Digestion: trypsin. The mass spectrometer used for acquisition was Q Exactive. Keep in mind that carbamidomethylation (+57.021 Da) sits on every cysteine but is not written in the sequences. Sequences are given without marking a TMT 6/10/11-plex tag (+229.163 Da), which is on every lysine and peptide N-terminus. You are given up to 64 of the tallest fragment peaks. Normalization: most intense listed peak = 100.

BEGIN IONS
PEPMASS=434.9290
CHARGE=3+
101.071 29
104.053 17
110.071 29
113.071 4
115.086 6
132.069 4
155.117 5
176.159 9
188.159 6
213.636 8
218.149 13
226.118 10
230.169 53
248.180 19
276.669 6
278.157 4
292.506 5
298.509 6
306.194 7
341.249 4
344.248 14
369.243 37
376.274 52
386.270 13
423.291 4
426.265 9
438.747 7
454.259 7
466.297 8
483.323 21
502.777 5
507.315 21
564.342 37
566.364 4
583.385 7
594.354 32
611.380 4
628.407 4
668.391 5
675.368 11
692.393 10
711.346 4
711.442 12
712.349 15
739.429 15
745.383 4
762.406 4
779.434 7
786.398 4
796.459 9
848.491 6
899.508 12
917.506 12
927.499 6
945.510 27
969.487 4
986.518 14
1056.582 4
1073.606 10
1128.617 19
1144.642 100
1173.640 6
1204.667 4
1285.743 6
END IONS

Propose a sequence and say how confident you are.
RPQQGMK, 0.99

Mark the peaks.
[(376.274, "y1"), (507.315, "y2"), (692.393, "y4"), (917.506, "y6"), (386.270, "b1"), (483.323, "b2"), (611.380, "b3"), (306.194, "b3(2+)"), (796.459, "b5"), (927.499, "b6"), (675.368, "y4-17"), (466.297, "b2-17"), (594.354, "b3-17"), (779.434, "b5-17"), (583.385, "a3"), (899.508, "a6"), (101.071, "immonium Q"), (104.053, "immonium M"), (230.169, "intact tag")]

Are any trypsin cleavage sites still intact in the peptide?
The peptide contains none.

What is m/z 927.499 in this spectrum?
That's b6 at m/z 927.499, in other words the first 6 residues (RPQQGM), charge 1+.

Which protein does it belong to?
Uncharacterized protein (NEMVEDRAFT_v1g240988, A7RVK1), residues 144 to 150.

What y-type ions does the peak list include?
y1, y2, y4 and y6.